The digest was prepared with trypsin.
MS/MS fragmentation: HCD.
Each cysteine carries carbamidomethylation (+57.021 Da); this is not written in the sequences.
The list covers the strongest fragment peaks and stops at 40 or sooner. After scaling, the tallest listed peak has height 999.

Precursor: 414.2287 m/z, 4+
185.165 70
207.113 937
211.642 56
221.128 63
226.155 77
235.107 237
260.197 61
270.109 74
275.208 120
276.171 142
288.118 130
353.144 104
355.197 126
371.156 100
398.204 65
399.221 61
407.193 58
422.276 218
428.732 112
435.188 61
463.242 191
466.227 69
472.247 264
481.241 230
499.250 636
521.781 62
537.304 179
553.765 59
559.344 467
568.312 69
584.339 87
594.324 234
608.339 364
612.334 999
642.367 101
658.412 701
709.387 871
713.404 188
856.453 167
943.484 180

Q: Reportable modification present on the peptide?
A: No, there is none to report.

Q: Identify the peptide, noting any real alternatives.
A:
1) KPDGTLVSFTADFKK (0.99)

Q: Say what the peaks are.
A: 207.11 -> SF-CO internal, 211.64 -> y3 2+, 226.16 -> b2, 235.11 -> SF internal, 270.11 -> PDG internal, 275.21 -> y2, 276.17 -> FK internal, 288.12 -> TAD internal, 355.20 -> y6 2+, 371.16 -> PDGT internal, 398.20 -> b4, 407.19 -> SFTA internal, 422.28 -> y3, 428.73 -> y7 2+, 435.19 -> FTAD internal, 463.24 -> y8-H2O 2+, 472.25 -> y8 2+, 481.24 -> b5-H2O, 499.25 -> b5, 521.78 -> y9 2+, 537.30 -> y4, 584.34 -> a6, 594.32 -> b6-H2O, 608.34 -> y5, 612.33 -> b6, 709.39 -> y6, 856.45 -> y7, 943.48 -> y8

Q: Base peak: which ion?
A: The signal at m/z 612.334 corresponds to b6, namely the first 6 residues (KPDGTL), charge 1+.

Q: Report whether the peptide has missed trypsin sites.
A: 1 altogether: after K14.

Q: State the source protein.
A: Out at first protein homolog (OAF, Q86UD1), residues 63 to 77.